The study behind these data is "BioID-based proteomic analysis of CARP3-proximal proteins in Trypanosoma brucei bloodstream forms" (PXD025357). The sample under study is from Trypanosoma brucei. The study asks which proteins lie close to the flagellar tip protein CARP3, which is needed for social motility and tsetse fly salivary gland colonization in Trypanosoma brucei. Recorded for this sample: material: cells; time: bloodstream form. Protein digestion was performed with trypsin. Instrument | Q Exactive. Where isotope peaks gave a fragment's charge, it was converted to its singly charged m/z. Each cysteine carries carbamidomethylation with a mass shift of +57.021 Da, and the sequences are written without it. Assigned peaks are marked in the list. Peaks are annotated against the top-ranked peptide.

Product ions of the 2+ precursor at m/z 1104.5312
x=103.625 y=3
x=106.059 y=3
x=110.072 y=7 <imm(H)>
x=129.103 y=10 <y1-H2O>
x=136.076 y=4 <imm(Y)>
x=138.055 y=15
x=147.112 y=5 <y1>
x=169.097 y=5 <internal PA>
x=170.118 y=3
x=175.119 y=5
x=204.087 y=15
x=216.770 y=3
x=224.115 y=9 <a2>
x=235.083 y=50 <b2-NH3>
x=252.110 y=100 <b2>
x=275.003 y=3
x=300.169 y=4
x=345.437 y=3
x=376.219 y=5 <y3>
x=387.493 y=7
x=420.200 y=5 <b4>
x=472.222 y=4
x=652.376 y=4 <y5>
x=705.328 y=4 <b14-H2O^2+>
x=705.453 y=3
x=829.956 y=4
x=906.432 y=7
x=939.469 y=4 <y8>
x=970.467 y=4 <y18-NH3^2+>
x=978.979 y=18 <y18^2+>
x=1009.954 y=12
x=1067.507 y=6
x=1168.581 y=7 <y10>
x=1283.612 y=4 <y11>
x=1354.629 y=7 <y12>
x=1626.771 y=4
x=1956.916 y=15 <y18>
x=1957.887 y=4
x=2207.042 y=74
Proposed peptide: NHPAYASIADTQGTEYLTQK (90%)
Mods: none | Formula: C96H146N26O34 | Theoretical neutral mass: 2207.0495 Da | Mass error: -0.7 ppm | Intensity explained: 59% | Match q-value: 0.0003 | Neutral mass: 2207.048 Da